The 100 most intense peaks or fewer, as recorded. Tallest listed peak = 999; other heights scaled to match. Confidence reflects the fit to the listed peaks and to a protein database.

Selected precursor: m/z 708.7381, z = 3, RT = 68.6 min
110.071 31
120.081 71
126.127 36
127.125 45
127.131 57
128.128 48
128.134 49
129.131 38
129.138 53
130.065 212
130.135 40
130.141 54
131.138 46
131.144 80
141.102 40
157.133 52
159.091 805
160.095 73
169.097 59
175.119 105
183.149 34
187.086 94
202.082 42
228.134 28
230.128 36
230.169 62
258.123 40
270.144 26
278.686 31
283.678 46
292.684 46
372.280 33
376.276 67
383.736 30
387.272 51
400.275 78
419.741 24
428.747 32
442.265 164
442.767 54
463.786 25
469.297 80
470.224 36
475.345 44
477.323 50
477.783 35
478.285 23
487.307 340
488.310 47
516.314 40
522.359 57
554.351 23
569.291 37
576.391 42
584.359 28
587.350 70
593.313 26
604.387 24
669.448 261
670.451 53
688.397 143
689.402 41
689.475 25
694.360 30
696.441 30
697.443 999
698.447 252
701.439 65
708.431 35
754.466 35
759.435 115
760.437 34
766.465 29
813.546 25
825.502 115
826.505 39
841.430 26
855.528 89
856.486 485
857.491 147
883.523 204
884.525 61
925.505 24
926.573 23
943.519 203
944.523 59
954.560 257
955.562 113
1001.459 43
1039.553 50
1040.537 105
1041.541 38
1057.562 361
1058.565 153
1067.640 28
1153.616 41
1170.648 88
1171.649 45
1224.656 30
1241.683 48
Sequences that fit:
* [TMT6plex]-GLSPIWAINSPATAEVIR (high, 99%)
Share of listed intensity explained: 80% | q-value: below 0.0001 | Taxon: Mus musculus | Precursor neutral mass: 2123.192 Da | Order taken from the database: G1-L2, V16-I17
Ion assignments: 126.13 -> reporter, 127.13 -> reporter, 127.13 -> reporter, 128.13 -> reporter, 128.13 -> reporter, 129.13 -> reporter, 129.14 -> reporter, 130.14 -> reporter, 130.14 -> reporter, 131.14 -> reporter, 131.14 -> reporter, 141.10 -> PA-CO internal, 159.09 -> imm. W, 160.10 -> imm. W iso1, 169.10 -> PA internal, 175.12 -> y1, 202.08 -> NS internal, 228.13 -> IN internal, 230.13 -> WA-CO internal, 230.17 -> tag ion, 258.12 -> WA internal, 270.14 -> PAT internal, 372.28 -> a2, 387.27 -> y3, 400.28 -> b2, 419.74 -> y8-H2O++, 428.75 -> y8++, 469.30 -> b3-H2O, 470.22 -> PATAE internal, 487.31 -> b3, 488.31 -> b3 iso1, 516.31 -> y4, 569.29 -> PATAEV internal, 584.36 -> b4, 587.35 -> y5, 669.45 -> a5, 670.45 -> a5 iso1, 688.40 -> y6, 689.40 -> y6 iso1, 697.44 -> b5, 698.45 -> b5 iso1, 759.44 -> y7, 760.44 -> y7 iso1, 855.53 -> a6, 856.49 -> y8, 857.49 -> y8 iso1, 883.52 -> b6, 884.53 -> b6 iso1, 925.51 -> y9-H2O, 943.52 -> y9, 944.52 -> y9 iso1, 954.56 -> b7, 955.56 -> b7 iso1, 1039.55 -> y10-H2O, 1040.54 -> y10-NH3, 1041.54 -> y10-NH3 iso1, 1057.56 -> y10, 1058.57 -> y10 iso1, 1067.64 -> b8, 1153.62 -> y11-NH3, 1170.65 -> y11, 1171.65 -> y11 iso1, 1224.66 -> y12-NH3, 1241.68 -> y12

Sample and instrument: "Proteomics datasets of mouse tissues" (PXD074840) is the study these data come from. Sample from Mus musculus. Sample details: strain: C57BL/6N; sex: male and female mixed in TMT set. The digesting enzyme was trypsin. Fragmentation by HCD; spectra measured on Orbitrap Exploris 240.